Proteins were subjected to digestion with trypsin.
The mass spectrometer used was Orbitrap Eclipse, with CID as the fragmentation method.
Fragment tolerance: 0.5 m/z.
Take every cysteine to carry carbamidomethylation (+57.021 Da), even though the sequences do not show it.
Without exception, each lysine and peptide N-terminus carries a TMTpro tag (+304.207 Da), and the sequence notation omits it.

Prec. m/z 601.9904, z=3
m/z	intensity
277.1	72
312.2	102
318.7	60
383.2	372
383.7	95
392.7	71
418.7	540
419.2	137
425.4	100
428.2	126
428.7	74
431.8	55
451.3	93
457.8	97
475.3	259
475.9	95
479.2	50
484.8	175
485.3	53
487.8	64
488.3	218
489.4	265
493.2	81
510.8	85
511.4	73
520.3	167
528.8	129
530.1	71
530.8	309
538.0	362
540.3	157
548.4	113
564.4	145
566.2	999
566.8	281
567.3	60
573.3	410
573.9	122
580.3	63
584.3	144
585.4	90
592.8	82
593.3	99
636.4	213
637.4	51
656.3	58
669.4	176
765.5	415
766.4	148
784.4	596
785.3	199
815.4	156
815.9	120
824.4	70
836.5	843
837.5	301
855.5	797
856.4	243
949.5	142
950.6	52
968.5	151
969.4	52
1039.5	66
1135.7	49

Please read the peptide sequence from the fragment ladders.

Charge 3+ and m/z 601.9904 put the neutral mass of the precursor at 1802.949 Da.

Beginning at water plus a proton (19.018), read the y ions from the C-terminus:
y2 312.2: +293.2 = possibly H + R
y3 425.4: +113.2 = L/I
y4 540.3: +114.9 = D
y5 669.4: +129.1 = E
y6 784.4: +115.0 = D
y7 855.5: +71.1 = A
y8 968.5: +113.0 = L/I
y9 1039.5: +71.0 = A
Last y -> MH+ (whole peptide): 764.5 = an unread stretch

b series, N-terminal end first, starting from the mass of a proton (1.007):
b2 489.4: +488.4 = possibly A + L/I, or P + S, after taking off the terminal +304.21
b3 636.4: +147.0 = F
b4 765.5: +129.1 = E
b5 836.5: +71.0 = A
b6 949.5: +113.0 = L/I
b(n) 1135.7: +186.2 = possibly W, or A + D, or E + G, or S + V

These steps get as far as [gap 488.4]FEALADEDL[gap 293.2], leaving the gaps open. Read L as L or I.

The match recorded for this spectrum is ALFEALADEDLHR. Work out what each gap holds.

488.4 = (tmtpro)-AL (calculated 488.328)
293.2 = HR (calculated 293.160)
Total: 1802.949 Da calculated, 1802.949 Da from the precursor.

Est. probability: 99%
Ions assigned: 836.5 b5, 855.5 y7, 784.4 y6, 765.5 b4, 383.2 b4^2, 837.5 b5+i, 489.4 b2, 475.3 b6^2, 856.4 y7+i, 636.4 b3, 785.3 y6+i, 669.4 y5, 484.8 y8^2, 520.3 y9^2, 540.3 y4, 815.4 b12^2, 968.5 y8, 766.4 b4+i, 949.5 b6, 428.2 y7^2, 312.2 y2, 425.4 y3, 510.8 b7^2, 392.7 y6^2, 1039.5 y9, 318.7 b3^2, 969.4 y8+i, 637.4 b3+i, 1135.7 b8